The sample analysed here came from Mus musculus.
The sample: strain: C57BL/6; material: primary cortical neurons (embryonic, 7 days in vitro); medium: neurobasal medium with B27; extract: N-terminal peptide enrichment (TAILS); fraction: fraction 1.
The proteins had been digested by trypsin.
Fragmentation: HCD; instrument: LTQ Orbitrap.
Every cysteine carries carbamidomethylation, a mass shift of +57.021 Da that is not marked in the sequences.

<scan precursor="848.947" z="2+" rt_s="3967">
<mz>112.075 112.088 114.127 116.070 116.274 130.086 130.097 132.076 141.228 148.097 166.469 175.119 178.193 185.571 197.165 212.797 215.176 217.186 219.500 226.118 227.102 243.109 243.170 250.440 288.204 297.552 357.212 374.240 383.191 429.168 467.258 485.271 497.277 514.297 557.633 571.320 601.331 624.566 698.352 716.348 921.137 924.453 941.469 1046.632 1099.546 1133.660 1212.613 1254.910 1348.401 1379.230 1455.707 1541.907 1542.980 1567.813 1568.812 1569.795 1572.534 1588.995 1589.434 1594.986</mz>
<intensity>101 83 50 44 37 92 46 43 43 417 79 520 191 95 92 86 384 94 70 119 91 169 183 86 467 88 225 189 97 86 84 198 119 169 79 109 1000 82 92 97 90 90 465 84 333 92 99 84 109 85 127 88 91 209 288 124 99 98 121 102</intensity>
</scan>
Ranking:
1. [Dimethyl]-TLNQLGTPQDSPELR (90%)
Modifications: dimethylation on the N-terminus
Molecular formula: C72H121N21O26
Theoretical neutral mass: 1695.8792 Da
Bonds covered: 11 of 14
Organism: Mus musculus
Precursor neutral mass: 1695.879 Da
Residues whose order the peaks leave open: G6-T7, P8-Q9, P12-E13
Marked peaks: [(175.119, "y1+"), (288.204, "y2+"), (514.297, "y4+"), (601.331, "y5+"), (716.348, "y6+"), (941.469, "y8+"), (1099.546, "y10+"), (1212.613, "y11+"), (1567.813, "y14+"), (130.086, "b1+"), (243.170, "b2+"), (357.212, "b3+"), (485.271, "b4+"), (497.277, "y4-NH3+"), (698.352, "y6-H2O+"), (924.453, "y8-NH3+"), (467.258, "b4-H2O+"), (215.176, "a2+"), (226.118, "internal PQ"), (227.102, "internal PE"), (243.109, "internal NQ"), (112.088, "Imm-R-NH3"), (1568.812, "y14+ isotope")]